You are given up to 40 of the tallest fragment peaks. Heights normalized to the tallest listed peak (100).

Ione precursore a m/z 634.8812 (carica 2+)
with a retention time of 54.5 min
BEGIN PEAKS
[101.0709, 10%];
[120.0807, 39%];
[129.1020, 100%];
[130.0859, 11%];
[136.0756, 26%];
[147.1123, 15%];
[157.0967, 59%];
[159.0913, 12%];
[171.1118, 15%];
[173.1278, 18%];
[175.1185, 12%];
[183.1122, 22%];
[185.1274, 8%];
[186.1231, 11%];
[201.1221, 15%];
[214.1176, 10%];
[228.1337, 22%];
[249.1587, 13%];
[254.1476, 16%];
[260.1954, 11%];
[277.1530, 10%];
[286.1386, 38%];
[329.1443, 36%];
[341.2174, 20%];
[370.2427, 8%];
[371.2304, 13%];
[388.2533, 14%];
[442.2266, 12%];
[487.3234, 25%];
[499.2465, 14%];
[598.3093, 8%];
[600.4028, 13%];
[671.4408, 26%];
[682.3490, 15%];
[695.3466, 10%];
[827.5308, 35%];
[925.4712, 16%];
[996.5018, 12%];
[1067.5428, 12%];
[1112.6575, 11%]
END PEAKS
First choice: (carb)-IGDLGVAIVQIK
Conf.: 90%
Modified residues: carbamylation on the N-terminus
Chemical formula: C57H101N15O17
Precursor mass error: -1.7 ppm
Matched intensity: 69%
Bond coverage: 11 of 11
Measured neutral mass: 1267.748 Da
Residues the ladder does not order: none
Fragment annotation:
147.1123: y1
260.1954: y2
388.2533: y3
487.3234: y4
600.4028: y5
671.4408: y6
827.5308: y8
1112.6575: y11
157.0967: b1
214.1176: b2
329.1443: b3
442.2266: b4
499.2465: b5
598.3093: b6
130.0859: y1-NH3
370.2427: y3-H2O
371.2304: y3-NH3
129.1020: a1
186.1231: a2
171.1118: internal LG
185.1274: internal AI
228.1337: internal VQ
286.1386: internal GDL
341.2174: internal IVQ
101.0709: imm Q

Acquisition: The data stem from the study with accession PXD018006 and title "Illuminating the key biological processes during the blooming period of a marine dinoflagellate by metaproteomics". Species: Prorocentrum donghaiense. Sample conditions: material: cells (field phytoplankton); setting: coastal sea, dinoflagellate bloom area; extract: tryptic peptides, high-pH reversed-phase fraction. Enzymatic digestion was performed using trypsin. Precursors were fragmented using HCD; instrument: Q Exactive HF.